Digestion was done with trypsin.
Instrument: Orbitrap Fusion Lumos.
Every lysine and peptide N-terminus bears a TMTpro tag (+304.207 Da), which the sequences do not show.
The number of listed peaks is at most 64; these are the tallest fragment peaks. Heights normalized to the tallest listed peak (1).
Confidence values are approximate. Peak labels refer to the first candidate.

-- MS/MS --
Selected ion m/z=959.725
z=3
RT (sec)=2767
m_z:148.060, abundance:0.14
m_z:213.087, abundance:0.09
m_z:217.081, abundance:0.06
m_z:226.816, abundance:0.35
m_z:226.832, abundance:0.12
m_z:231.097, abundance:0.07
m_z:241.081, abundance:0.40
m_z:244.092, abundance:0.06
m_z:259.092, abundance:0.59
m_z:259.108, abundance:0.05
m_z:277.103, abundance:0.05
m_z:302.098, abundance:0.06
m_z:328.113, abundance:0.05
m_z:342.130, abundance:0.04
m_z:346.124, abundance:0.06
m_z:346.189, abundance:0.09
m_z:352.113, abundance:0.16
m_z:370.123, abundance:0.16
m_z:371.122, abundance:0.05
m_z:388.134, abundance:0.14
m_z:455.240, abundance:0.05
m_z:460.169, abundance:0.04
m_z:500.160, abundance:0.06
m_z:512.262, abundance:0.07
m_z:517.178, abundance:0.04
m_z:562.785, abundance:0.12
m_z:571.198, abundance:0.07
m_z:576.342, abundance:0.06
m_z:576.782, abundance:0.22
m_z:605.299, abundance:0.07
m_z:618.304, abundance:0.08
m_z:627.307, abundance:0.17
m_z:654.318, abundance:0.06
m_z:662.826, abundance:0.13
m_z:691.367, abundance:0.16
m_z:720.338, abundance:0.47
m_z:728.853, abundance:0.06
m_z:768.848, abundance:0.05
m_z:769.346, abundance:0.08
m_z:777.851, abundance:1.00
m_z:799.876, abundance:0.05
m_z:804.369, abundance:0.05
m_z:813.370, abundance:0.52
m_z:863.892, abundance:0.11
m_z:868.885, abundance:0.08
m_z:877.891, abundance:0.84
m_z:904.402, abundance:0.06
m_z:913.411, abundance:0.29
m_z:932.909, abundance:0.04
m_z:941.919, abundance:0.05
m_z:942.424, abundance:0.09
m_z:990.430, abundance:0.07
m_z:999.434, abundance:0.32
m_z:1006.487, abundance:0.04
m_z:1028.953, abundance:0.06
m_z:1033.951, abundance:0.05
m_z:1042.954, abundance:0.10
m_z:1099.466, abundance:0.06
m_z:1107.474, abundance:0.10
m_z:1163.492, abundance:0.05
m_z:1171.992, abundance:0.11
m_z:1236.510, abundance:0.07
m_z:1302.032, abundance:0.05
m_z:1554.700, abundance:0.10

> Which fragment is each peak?
148.06 (y1 +E) | 277.10 (y2 +E) | 576.34 (b2 +RD) | 691.37 (b3 +D) | 346.19 (b3²⁺) | 455.24 (b5²⁺ +FA) | 512.26 (b6²⁺ +N) | 576.78 (b7²⁺ +E) | 627.31 (b8²⁺ +T) | 662.83 (b9²⁺ +A) | 720.34 (b10²⁺ +D) | 1554.70 (b11 +D) | 777.85 (b11²⁺) | 813.37 (b12²⁺ +A) | 877.89 (b13²⁺ +E) | 913.41 (b14²⁺ +A) | 941.92 (b15²⁺ +G) | 999.43 (b16²⁺ +D) | 1042.95 (b17²⁺ +S) | 1107.47 (b18²⁺ +E) | 1171.99 (b19²⁺ +E) | 1236.51 (b20²⁺ +E) | 259.09 (y2-H2O) | 388.13 (y3-H2O) | 517.18 (y4-H2O) | 1006.49 (b6-NH3) | 618.30 (b8-H2O²⁺) | 654.32 (b9-NH3²⁺) | 768.85 (b11-H2O²⁺) | 769.35 (b11-NH3²⁺) | 804.37 (b12-H2O²⁺) | 868.89 (b13-H2O²⁺) | 904.40 (b14-H2O²⁺) | 932.91 (b15-H2O²⁺) | 990.43 (b16-H2O²⁺) | 1033.95 (b17-H2O²⁺) | 213.09 (int ET-H2O) | 217.08 (int SE) | 231.10 (int ET) | 244.09 (int NE) | 302.10 (int ADD) | 328.11 (int SEE-H2O) | 346.12 (int SEE) | 942.42 (b15²⁺ 13C)

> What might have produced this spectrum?
- RDDFANETADDAEAGDSEEEEEE, 99%